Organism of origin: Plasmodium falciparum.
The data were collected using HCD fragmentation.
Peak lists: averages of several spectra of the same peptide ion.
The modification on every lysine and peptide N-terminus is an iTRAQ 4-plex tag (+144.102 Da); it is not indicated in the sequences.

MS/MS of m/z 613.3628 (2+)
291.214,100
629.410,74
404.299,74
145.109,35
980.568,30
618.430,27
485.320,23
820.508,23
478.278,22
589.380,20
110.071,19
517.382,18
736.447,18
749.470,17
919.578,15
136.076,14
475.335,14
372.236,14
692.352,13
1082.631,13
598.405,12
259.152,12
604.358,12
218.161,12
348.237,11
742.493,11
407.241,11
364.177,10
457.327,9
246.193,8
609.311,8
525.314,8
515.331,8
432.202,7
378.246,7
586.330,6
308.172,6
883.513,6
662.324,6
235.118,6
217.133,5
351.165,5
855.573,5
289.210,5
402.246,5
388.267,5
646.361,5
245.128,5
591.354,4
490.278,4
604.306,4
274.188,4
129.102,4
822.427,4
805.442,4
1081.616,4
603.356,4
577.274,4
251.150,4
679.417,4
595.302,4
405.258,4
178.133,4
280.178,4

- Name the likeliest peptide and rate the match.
  TPFFNALK (confidence 99%)

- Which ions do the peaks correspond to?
  291.214 is y1, 404.299 is y2, 475.335 is y3, 589.380 is y4, 736.447 is y5, 883.513 is y6, 980.568 is y7, 490.278 is b3, 822.427 is b6, 274.188 is y1-NH3, 457.327 is y3-H2O, 218.161 is a1, 604.358 is precursor-H2O^2+, 577.274 is int(PFFNA), 145.109 is cleaved tag

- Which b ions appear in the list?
  b3 and b6.

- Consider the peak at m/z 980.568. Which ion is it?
  The signal at m/z 980.568 is annotated y7: the last 7 residues (PFFNALK), charge 1+.